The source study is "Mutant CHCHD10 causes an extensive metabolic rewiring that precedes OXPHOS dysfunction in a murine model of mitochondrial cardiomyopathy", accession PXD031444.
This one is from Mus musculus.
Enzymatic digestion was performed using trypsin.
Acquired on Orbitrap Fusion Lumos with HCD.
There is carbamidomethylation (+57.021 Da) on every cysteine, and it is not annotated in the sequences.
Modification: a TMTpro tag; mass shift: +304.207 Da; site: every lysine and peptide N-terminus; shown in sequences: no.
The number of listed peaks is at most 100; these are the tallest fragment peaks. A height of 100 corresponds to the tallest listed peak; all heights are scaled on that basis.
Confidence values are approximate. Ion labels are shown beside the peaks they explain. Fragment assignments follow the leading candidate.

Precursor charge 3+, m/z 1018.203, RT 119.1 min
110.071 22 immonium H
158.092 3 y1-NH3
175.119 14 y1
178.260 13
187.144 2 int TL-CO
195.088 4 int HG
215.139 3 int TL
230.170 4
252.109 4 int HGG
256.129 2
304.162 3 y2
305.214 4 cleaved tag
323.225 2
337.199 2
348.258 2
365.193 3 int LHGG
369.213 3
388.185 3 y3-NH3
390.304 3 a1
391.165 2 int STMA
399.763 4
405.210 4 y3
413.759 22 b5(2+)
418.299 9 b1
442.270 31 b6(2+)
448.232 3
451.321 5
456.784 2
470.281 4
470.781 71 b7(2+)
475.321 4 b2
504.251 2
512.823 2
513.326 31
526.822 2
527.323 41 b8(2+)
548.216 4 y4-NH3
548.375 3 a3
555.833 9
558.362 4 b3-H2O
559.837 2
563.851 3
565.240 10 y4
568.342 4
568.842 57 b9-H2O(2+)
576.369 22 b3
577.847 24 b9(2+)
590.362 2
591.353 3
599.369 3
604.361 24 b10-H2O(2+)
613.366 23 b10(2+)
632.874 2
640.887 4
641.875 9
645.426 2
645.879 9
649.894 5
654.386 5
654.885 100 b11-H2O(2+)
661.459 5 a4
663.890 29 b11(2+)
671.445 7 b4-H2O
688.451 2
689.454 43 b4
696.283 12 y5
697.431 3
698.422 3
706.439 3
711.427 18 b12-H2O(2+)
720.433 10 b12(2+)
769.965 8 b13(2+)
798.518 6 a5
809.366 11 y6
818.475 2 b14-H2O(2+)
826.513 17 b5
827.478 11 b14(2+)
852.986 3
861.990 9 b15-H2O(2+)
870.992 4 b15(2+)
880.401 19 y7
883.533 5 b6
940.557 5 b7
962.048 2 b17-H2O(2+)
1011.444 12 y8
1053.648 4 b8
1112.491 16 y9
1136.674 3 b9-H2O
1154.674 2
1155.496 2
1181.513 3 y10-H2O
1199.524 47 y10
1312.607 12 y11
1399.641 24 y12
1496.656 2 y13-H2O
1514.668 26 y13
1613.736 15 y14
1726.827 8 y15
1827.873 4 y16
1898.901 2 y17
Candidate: LGTLHGGLTATLVDSISTMALMCTER, 99%
Chemical formula: C123[13C]7H223N33[15N]2O42S3; Intensity explained: 85%; Source protein: Acyl-coenzyme A thioesterase 13 (Acot13, Q9CQR4); Taxon: Mus musculus; Observed mass: 3051.587 Da; Residues the ladder does not order: none